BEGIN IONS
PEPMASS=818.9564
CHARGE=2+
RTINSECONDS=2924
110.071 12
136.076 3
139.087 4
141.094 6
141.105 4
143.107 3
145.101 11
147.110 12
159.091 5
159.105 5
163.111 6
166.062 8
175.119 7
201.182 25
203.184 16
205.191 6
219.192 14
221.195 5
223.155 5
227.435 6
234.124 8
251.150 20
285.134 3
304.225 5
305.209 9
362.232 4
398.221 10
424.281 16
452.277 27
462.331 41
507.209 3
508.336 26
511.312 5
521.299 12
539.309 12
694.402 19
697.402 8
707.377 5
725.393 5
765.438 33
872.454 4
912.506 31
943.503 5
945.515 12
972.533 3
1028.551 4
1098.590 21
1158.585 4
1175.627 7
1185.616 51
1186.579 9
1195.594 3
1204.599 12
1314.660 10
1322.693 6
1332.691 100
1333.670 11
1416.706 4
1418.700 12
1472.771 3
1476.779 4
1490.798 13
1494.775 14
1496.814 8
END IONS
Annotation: {"immonium W": 159.091, "cleaved tag": 305.209, "a_1": 424.281, "b_1": 452.277, "a_2": 511.312, "b_2-H2O": 521.299, "b_2": 539.309, "y_3": 694.402, "a_3": 697.402, "b_3-H2O": 707.377, "b_3": 725.393, "y_4": 765.438, "b_4": 872.454, "y_5": 912.506, "b_5": 943.503, "y_6": 1098.590, "a_7": 1158.585, "y_7": 1185.616, "b_7": 1186.579}
Best hit: [iTRAQ8plex]-FSWFAGE[Carbamidomethyl]K[iTRAQ8plex]
Est. probability: 0.40
Measured neutral mass: 1635.898 Da

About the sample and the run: Sampled organism(s): Capra hircus. Experimental condition: strain: Anhui white goat; material: ovary; itraq mix: prepubertal and pubertal ovaries. Protein digestion was performed with trypsin. Spectra were acquired on Q Exactive HF.